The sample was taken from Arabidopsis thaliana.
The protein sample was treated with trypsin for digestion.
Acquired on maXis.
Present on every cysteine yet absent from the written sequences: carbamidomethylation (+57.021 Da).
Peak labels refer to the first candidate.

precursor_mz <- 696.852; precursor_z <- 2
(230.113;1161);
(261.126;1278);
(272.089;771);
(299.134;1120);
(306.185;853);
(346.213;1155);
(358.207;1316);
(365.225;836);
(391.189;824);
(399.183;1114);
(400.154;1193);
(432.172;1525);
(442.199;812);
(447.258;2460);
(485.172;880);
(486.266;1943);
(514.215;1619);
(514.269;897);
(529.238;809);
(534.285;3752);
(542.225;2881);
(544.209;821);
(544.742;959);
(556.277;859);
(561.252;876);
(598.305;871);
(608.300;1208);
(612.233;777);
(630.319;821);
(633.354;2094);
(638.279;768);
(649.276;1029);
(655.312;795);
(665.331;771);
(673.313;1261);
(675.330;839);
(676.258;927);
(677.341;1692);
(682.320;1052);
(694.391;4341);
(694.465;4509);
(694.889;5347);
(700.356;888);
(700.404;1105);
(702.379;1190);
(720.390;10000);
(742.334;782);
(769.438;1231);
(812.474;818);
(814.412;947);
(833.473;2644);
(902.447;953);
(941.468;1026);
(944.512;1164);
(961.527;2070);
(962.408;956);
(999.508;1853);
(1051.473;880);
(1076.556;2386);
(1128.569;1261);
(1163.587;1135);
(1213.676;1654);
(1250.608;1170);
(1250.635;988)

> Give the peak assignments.
346.213 → y3
447.258 → y4
534.285 → y5
633.354 → y6
720.390 → y7
833.473 → y8
961.527 → y9
1076.556 → y10
1163.587 → y11
1250.635 → y12
230.113 → b3
432.172 → b5
673.313 → b7
702.379 → y7-H2O
944.512 → y9-NH3
299.134 → b4-H2O
542.225 → b6-H2O
655.312 → b7-H2O
742.334 → b8-H2O

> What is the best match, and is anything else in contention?
AASSDQLSVSTQAK
Conf.: very strong

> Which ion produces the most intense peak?
At m/z 720.390 the ion is y7, which denotes the last 7 residues (SVSTQAK), charge 1+.

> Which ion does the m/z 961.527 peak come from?
m/z 961.527 is identified as y9, representing the last 9 residues (QLSVSTQAK), charge 1+.

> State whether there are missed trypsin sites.
No missed sites.

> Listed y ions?
y3, y4, y5, y6, y7, y8, y9, y10, y11 and y12.